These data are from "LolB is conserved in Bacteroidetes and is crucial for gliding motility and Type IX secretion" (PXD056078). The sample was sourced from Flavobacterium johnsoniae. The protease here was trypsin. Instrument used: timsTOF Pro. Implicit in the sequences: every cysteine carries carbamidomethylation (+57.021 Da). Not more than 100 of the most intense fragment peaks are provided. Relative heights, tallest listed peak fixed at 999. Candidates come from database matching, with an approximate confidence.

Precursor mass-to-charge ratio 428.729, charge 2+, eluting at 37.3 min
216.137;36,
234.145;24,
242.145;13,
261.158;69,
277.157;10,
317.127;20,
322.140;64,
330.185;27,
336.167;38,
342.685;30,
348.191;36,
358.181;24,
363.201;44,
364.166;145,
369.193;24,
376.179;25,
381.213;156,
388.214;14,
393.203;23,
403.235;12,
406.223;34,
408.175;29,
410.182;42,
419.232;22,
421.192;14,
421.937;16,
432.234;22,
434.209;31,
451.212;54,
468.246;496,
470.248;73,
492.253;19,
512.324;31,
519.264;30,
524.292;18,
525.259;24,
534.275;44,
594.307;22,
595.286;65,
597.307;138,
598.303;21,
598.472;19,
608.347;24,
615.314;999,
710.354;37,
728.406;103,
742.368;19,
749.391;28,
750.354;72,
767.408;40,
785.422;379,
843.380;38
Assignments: 234.145 -> y2 +SK, 381.213 -> y3 +F, 468.246 -> y4 +S, 615.314 -> y5 +F, 728.406 -> y6 +L, 785.422 -> y7 +G, 710.354 -> b7, 216.137 -> y2-H2O, 363.201 -> y3-H2O, 597.307 -> y5-H2O, 767.408 -> y7-H2O, 261.158 -> internal LF, 322.140 -> internal SFS, 348.191 -> internal LFS
Top candidate: AGLFSFSK
Estimated probability: 0.99
Other contenders: none close
Backbone bonds with an ion: 7 of 7 | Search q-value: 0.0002 | Order not fixed by the main ion series: none